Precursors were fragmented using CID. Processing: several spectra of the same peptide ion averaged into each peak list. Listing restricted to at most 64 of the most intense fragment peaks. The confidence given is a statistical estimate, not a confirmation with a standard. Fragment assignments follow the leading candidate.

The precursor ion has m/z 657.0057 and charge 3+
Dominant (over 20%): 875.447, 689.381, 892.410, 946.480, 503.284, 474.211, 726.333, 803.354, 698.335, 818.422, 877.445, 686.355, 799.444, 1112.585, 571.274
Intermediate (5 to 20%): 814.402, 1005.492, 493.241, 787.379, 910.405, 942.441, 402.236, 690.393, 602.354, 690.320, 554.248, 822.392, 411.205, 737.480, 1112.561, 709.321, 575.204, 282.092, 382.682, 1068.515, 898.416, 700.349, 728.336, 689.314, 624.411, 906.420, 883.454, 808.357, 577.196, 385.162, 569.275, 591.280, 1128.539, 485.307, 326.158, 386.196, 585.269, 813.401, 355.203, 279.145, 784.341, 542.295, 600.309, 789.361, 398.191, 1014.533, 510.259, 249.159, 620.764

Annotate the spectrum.
402.24 [y_3], 503.28 [y_4], 602.35 [y_5], 689.38 [y_6], 690.39 [y_6 iso1], 698.34 [a_6], 726.33 [b_6], 818.42 [y_7], 875.45 [y_8], 892.41 [b_8-H2O], 910.41 [b_8], 946.48 [y_9], 1005.49 [b_9-H2O]

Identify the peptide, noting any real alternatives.
FLSQSYPSIAGESVTNLR [firm]

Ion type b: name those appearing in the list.
b6 and b8.